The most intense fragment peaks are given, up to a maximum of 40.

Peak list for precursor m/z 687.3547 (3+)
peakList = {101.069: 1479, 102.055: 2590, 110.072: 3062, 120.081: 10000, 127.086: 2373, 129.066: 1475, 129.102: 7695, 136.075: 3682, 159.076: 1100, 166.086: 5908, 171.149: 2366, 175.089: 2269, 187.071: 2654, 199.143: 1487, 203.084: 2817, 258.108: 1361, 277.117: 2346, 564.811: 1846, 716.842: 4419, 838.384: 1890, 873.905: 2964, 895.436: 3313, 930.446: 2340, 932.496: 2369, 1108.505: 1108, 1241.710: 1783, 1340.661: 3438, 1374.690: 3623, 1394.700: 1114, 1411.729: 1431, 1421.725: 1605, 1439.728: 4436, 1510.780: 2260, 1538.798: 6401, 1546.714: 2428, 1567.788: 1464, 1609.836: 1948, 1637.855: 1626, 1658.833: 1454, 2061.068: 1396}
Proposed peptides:
1. VVTAAHC(cam)GVKTTDVVVAGEF - 0.90
Molecular formula: C90H146N24O29S
Calculated mass: 2059.0408 Da
Mass error: +0.7 ppm
Matched intensity: 51%
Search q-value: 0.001
Organism: Mus musculus
Marked peaks:
y1	166.086
b2	199.143
b9	895.436
b13	1340.661
b14	1439.728
b15	1538.798
b16	1637.855
y2-H2O	277.117
b14-H2O	1421.725
a2	171.149
a14	1411.729
int AG	129.066
int GE-CO	159.076
int GE	187.071
int AGE	258.108
immonium E	102.055
immonium H	110.072
immonium F	120.081

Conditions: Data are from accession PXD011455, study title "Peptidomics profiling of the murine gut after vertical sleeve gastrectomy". Species of origin: Mus musculus. Conditions of this sample: extract: 80% acetonitrile supernatant, HLB solid phase extraction, reduced and alkylated peptides. The peptides were not produced by a protease digestion step. MS/MS acquired on Q Exactive.